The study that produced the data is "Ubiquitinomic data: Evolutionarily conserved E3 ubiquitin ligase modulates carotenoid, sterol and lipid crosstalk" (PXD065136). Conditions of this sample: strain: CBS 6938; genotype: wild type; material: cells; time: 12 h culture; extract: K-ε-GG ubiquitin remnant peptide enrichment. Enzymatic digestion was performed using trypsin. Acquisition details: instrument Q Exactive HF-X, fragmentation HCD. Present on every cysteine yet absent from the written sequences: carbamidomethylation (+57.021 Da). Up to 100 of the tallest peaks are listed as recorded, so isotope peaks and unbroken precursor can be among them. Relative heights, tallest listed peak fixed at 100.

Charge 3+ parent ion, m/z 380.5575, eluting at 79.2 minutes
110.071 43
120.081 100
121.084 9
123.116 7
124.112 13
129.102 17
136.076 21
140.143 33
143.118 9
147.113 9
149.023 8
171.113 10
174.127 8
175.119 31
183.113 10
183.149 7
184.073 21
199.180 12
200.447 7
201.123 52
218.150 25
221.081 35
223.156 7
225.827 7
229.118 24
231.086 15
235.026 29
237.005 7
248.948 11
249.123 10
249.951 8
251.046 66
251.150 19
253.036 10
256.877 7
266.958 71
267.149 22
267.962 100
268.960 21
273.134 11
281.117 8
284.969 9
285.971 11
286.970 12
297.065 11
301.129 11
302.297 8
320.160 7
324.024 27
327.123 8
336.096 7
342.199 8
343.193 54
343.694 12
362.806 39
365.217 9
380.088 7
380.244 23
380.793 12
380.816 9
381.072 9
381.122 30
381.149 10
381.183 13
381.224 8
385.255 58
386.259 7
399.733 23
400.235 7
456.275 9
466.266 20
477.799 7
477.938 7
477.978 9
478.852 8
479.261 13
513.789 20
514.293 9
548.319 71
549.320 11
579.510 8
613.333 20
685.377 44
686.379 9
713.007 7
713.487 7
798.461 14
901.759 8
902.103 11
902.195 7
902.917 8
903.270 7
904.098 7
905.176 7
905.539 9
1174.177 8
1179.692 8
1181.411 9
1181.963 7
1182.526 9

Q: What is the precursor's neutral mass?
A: 1138.651 Da, where the mass equals 3 times (m/z − 1.00728).

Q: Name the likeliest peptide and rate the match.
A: LDILHYPLR, very high, 99%

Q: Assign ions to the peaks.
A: 175.119 is y1; 385.255 is y3; 548.319 is y4; 685.377 is y5; 343.193 is y5++; 798.461 is y6; 399.733 is y6++; 456.275 is y7++; 513.789 is y8++; 229.118 is b2; 342.199 is b3; 201.123 is a2; 479.261 is internal-DILH; 110.071 is imm. H; 136.076 is imm. Y; 343.694 is y5++ M+1; 386.259 is y3 M+1; 400.235 is y6++ M+1; 514.293 is y8++ M+1; 549.320 is y4 M+1; 686.379 is y5 M+1

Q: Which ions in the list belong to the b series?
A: b2 and b3.

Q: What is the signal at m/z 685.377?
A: That's y5 at m/z 685.377, in other words the last 5 residues (HYPLR), charge 1+.

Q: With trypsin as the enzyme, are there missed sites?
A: No missed cleavages.